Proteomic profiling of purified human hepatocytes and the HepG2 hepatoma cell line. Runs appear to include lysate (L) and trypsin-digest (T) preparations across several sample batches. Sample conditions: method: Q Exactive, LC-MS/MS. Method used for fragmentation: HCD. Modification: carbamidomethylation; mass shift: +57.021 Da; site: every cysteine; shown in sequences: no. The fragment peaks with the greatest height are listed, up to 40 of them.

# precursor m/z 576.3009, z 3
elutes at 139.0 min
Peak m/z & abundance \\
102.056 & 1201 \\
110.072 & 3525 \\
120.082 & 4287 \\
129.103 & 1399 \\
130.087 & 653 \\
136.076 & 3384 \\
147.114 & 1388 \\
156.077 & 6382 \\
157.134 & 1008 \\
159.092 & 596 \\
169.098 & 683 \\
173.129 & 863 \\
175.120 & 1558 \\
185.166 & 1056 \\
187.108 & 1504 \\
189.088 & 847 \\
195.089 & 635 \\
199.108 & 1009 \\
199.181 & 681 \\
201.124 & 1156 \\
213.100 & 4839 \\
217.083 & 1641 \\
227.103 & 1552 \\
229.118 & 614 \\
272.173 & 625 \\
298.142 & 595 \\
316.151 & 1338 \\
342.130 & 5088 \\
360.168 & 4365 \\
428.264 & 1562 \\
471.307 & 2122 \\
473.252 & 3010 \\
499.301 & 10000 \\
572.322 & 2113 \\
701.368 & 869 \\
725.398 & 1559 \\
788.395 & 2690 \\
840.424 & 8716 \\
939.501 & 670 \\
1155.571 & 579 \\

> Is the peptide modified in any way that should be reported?
None.

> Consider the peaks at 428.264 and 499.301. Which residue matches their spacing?
Measured gap 71.037 versus residue mass 71.037: a match to alanine (A).

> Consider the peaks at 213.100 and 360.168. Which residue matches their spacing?
The residue matching the gap of 147.068 is phenylalanine (F), residue mass 147.068.

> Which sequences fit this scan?
RATVAPEDVSEVIFGH (prob. 0.99)

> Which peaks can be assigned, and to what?
b5 at 499.301 | b8 at 840.424 | y1 at 156.077 | PED internal at 342.130 | y2 at 213.100 | y3 at 360.168 | F immonium at 120.082 | H immonium at 110.072 | y4 at 473.252 | y7 at 788.395 | a5 at 471.307 | y5 at 572.322 | SE internal at 217.083 | b4 at 428.264 | b7 at 725.398 | PE internal at 227.103 | VS internal at 187.108 | VSE internal at 316.151 | E immonium at 102.056 | TV internal at 201.124 | PE-28 internal at 199.108 | y6 at 701.368 | TV-28 internal at 173.129 | SE-28 internal at 189.088 | AP internal at 169.098 | b9 at 939.501 | y2-18 at 195.089 | EV internal at 229.118 | APE internal at 298.142 | b11 at 1155.571